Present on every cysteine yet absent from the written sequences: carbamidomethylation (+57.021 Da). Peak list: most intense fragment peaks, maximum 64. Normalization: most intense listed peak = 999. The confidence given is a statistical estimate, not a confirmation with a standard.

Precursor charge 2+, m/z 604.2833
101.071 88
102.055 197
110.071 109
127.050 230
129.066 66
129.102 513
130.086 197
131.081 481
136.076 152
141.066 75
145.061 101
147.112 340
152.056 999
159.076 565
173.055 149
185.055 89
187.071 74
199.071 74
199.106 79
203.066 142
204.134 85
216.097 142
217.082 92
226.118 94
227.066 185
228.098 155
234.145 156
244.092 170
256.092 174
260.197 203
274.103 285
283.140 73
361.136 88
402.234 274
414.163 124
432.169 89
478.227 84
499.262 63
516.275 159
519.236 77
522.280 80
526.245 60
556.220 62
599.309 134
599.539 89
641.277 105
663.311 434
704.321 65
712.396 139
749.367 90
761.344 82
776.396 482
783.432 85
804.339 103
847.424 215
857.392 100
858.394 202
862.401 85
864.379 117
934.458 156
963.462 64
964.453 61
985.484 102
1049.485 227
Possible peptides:
  SADSAIM(ox)NPASK	99%
Chemical formula: C48H82N14O20S | Theoretical neutral mass: 1206.5551 Da | Precursor mass error: -2.5 ppm | Backbone bonds with an ion: 9 of 11 | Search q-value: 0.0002 | Source protein: Clathrin heavy chain 1 (CLTC, Q00610) | Protein's organism: Homo sapiens | Termini: one end was not made by the enzyme | Order not fixed by the main ion series: S1-A2, P9-A10
Peak assignments:
101.071 88 ?
102.055 197 ?
110.071 109 ?
127.050 230 ?
129.066 66 ?
129.102 513 y1-H2O
130.086 197 y1-NH3
131.081 481 a2
136.076 152 ?
141.066 75 b2-H2O
145.061 101 ?
147.112 340 y1
152.056 999 ?
159.076 565 b2
173.055 149 ?
185.055 89 internal DS-H2O
187.071 74 internal AD
199.071 74 ?
199.106 79 ?
203.066 142 internal DS
204.134 85 ?
216.097 142 ?
217.082 92 ?
226.118 94 ?
227.066 185 ?
228.098 155 ?
234.145 156 y2
244.092 170 ?
256.092 174 b3-H2O
260.197 203 ?
274.103 285 b3
283.140 73 internal NPA
361.136 88 b4
402.234 274 y4
414.163 124 b5-H2O
432.169 89 b5
478.227 84 ?
499.262 63 ?
516.275 159 y5
519.236 77 ?
522.280 80 ?
526.245 60 ?
556.220 62 ?
599.309 134 y6-CH4SO
599.539 89 ?
641.277 105 ?
663.311 434 y6
704.321 65 ?
712.396 139 y7-CH4SO
749.367 90 ?
761.344 82 ?
776.396 482 y7
783.432 85 y8-CH4SO
804.339 103 ?
847.424 215 y8
857.392 100 ?
858.394 202 ?
862.401 85 ?
864.379 117 ?
934.458 156 y9
963.462 64 ?
964.453 61 ?
985.484 102 ?
1049.485 227 y10

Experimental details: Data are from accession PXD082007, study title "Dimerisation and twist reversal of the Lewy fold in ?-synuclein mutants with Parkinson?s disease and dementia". Species: Homo sapiens. The sample: material: brain; extract: sarkosyl-insoluble fraction; method: label-free LC-MS/MS, Q Exactive Plus. Peptides were produced with trypsin as the protease. Frag. method: HCD.